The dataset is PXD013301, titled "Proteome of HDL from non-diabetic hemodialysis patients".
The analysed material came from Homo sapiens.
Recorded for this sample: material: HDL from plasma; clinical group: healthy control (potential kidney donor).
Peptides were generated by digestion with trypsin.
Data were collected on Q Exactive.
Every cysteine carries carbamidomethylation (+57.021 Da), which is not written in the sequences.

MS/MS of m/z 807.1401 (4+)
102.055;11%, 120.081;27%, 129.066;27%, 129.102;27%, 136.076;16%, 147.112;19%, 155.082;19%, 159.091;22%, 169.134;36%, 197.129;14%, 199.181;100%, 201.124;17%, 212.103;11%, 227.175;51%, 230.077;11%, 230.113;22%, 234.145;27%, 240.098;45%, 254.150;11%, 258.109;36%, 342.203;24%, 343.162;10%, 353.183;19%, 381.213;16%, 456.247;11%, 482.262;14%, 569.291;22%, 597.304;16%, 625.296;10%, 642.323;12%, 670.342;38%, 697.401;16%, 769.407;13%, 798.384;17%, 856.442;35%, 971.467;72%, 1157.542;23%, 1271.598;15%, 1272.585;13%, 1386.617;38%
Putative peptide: EQLGPVTQEFW[+3.9949]DNLEKETEGLRQEMSK
How sure: long shot
Neutral mass: 3224.531 Da
Ion assignments: 102.055 a1 | 120.081 immonium F | 129.102 y1-H2O | 147.112 y1 | 159.091 immonium W | 230.113 a2 | 234.145 y2 | 240.098 b2-H2O | 254.150 internal GPV | 258.109 b2 | 343.162 internal DNL | 353.183 b3-H2O